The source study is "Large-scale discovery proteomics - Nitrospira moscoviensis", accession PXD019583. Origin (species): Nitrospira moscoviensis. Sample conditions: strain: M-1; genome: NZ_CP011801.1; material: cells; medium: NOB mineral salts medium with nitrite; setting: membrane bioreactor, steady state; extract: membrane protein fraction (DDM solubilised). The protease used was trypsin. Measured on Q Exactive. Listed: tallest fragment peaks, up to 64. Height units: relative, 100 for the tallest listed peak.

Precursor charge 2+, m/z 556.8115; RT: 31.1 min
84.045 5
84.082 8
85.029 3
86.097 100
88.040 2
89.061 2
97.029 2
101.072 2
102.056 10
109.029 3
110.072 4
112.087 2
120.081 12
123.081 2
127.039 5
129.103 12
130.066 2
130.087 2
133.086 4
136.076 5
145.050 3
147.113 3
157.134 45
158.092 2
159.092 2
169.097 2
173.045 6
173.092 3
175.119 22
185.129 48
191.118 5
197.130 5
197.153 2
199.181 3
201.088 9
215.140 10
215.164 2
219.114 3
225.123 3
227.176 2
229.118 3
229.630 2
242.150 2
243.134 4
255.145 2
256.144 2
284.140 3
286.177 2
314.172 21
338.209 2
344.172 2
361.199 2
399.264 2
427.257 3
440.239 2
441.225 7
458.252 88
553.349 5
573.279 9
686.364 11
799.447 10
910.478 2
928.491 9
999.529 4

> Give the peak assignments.
- imm(E-H2O), 84.045
- imm(L/I), 86.097
- imm(D), 88.040
- imm(E), 102.056
- imm(R-NH3), 112.087
- a2, 157.134
- y1-NH3, 158.092
- imm(W), 159.092
- int AE-CO, 173.092
- y1, 175.119
- b2, 185.129
- int LL-CO, 199.181
- int AE, 201.088
- int EL-CO, 215.140
- int EL-H2O, 225.123
- int LL, 227.176
- int LD, 229.118
- int EL, 243.134
- int PW-CO, 256.144
- int PW, 284.140
- a3, 286.177
- b3, 314.172
- y2-NH3, 344.172
- y2, 361.199
- a4, 399.264
- b4, 427.257
- y3-H2O, 440.239
- y3-NH3, 441.225
- y3, 458.252
- y4, 573.279
- y5, 686.364
- y6, 799.447
- y7-H2O, 910.478
- y7, 928.491
- y8, 999.529

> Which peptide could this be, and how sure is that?
#1 LAELLDPWR (prob. 0.99)

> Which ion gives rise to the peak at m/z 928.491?
What appears at m/z 928.491 is y7, namely the last 7 residues (ELLDPWR), charge 1+.

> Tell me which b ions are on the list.
b2, b3 and b4.

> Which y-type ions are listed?
y1, y2, y3, y4, y5, y6, y7 and y8.

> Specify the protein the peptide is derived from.
Fumarate hydratase class II (fumC, A0A0K2GC26), residues 464 to 472.